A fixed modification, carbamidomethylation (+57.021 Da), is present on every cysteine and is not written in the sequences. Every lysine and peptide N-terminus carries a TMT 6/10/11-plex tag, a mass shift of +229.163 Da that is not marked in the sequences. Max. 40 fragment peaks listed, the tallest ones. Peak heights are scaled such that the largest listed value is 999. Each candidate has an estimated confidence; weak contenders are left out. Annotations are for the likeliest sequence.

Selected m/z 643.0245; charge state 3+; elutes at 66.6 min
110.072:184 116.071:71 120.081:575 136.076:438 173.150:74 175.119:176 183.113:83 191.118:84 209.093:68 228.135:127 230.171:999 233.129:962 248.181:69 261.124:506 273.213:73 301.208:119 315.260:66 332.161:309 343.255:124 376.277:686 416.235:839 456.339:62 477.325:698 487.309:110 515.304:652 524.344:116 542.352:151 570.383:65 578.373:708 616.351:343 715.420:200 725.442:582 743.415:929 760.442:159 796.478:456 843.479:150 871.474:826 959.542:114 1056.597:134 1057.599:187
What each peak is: 120.08 F immonium | 136.08 Y immonium | 228.14 int(VQ) | 230.17 cleaved tag | 233.13 int(PY-CO) | 261.12 int(PY) | 273.21 a1+ | 301.21 b1+ | 332.16 int(PYA) | 376.28 y1+ | 416.24 b2+ | 477.33 y2+ | 487.31 a3+ | 515.30 b3+ | 578.37 y3+ | 715.42 a5+ | 725.44 y4+ | 743.42 b5+ | 796.48 y5+ | 843.48 a6+ | 871.47 b6+ | 959.54 y6+ | 1056.60 y7+
Rank 1: ADVEVQPYAFTTK - 0.99
Chemical formula: C83[13C]8H141N17[15N]2O26
Calculated mass: 1926.0504 Da
Explained intensity: 84%
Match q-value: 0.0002
Precursor neutral mass: 1926.052 Da
Residues whose order the peaks leave open: E4-V5

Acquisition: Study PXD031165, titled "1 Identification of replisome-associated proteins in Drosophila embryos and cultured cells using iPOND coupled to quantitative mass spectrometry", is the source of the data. Species of origin: Drosophila melanogaster. Sample conditions: extract: iPOND streptavidin pull-down of EdU-labelled nascent chromatin; multiplexed conditions: EdU pulse and thymidine chase replicates. The peptides result from digestion with trypsin. The spectra were recorded with HCD fragmentation.